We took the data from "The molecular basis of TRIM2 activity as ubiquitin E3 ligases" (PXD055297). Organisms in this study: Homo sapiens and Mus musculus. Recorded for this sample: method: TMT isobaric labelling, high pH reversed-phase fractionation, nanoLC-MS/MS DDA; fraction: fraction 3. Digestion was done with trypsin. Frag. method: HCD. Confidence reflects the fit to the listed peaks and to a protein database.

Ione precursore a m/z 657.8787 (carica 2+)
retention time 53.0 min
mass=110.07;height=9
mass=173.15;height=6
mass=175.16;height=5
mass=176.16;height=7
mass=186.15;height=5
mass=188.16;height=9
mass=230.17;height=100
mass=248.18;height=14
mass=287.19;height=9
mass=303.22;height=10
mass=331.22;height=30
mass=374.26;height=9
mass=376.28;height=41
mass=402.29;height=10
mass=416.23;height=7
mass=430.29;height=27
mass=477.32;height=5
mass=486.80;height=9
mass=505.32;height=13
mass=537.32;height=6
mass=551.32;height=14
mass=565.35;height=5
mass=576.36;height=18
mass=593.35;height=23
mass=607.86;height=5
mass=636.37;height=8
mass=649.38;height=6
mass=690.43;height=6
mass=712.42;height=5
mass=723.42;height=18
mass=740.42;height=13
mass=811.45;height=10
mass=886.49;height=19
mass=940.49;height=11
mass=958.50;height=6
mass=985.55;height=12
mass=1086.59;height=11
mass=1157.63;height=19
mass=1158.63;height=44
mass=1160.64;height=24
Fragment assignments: 230.17 = whole tag; 376.28 = y1; 287.19 = b1; 416.23 = b2; 477.32 = y2
First choice: [TMT6plex]-GEFFQTK[TMT6plex] 60%
Observed mass: 1313.743 Da